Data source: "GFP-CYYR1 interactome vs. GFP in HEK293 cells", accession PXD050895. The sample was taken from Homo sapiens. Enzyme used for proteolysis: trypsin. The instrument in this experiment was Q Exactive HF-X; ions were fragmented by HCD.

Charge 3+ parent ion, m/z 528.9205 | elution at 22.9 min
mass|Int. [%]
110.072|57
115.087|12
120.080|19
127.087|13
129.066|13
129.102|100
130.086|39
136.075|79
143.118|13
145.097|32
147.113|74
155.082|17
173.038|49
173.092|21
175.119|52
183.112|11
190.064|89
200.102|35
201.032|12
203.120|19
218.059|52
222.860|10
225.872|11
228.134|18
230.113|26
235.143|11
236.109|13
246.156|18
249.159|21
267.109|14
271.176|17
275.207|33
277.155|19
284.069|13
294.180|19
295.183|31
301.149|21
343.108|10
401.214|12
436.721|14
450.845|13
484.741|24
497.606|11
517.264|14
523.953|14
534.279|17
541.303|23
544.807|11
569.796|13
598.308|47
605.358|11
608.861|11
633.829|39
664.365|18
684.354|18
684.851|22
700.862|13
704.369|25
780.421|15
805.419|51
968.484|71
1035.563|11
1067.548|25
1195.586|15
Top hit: NCTAGAVYTYHEKK (prob. 99%)
PTMs: none
Calculated mass: 1583.7402 Da
Matched intensity: 66%
Bond coverage: 11 of 13
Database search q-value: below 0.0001
Protein: Nitric oxide synthase-interacting protein (NOSIP, Q9Y314)
Protein's organism: Homo sapiens
Precursor neutral mass: 1583.740 Da
Order not fixed by the main ion series: N1-C2, H11-E12
Fragment annotation:
110.072: immonium H
129.066: int AG
129.102: y1-H2O
130.086: y1-NH3
136.075: immonium Y
145.097: int TA-CO
147.113: y1
155.082: int TA-H2O
173.092: int TA
190.064: a2
200.102: int AGA
201.032: b2-NH3
218.059: b2
228.134: int GAV
230.113: int TAG
267.109: int HE
275.207: y2
301.149: int TAGA
484.741: y7++
534.279: y8++
541.303: y4
569.796: y9++
598.308: y10++
633.829: y11++
684.354: y12++
684.851: y12++ isotope
704.369: y5
805.419: y6
968.484: y7
1067.548: y8